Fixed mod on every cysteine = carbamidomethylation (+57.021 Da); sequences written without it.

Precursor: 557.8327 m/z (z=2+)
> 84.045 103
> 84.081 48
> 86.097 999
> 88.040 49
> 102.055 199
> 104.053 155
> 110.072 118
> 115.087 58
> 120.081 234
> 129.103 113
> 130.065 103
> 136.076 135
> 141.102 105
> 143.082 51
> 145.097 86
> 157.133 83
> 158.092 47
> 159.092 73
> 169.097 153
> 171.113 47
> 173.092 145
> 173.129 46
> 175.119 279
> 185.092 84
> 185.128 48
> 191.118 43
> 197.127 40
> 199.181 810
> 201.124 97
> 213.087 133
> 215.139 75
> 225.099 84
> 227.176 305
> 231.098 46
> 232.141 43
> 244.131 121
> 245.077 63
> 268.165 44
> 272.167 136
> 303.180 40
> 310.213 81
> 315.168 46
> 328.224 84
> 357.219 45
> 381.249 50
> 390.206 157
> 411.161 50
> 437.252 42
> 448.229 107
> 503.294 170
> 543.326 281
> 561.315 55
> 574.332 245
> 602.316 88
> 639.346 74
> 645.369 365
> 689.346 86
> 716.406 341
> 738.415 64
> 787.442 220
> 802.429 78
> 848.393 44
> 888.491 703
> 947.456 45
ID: LITAAAALSAGR
Probability: 99%
Modified residues: none; Elemental formula: C48H87N15O15; Monoisotopic mass: 1113.6506 Da; Intensity explained: 64%; Backbone bonds with an ion: 10 of 11; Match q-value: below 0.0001; Order taken from the database: none
Annotation: 86.097 imm(L/I) | 115.087 AA-CO internal | 143.082 AA internal | 145.097 TA-CO internal | 157.133 AL-CO internal | 158.092 y1-NH3 | 173.092 TA internal | 173.129 LS-CO internal | 175.119 y1 | 185.128 AL internal | 197.127 IT-H2O internal | 199.181 a2 | 201.124 LS internal | 215.139 IT internal | 227.176 b2 | 232.141 y2 | 244.131 TAA internal | 303.180 y3 | 310.213 b3-H2O | 315.168 TAAA internal | 328.224 b3 | 381.249 b4-H2O | 390.206 y4 | 503.294 y5 | 574.332 y6 | 645.369 y7 | 716.406 y8 | 787.442 y9 | 888.491 y10
Probable co-eluting peptide: DIKPANVMLSPDGSVK/3 at m/z 557.63, with 602.316 y6 | 639.346 b6 | 689.346 y7 | 738.415 b7 | 802.429 y8

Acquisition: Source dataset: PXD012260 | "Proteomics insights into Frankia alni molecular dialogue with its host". Source organism: Frankia alni ACN14a. Sample conditions: strain: ACN14a. The peptides come from proteins digested with trypsin. The mass spectrometer was Q Exactive.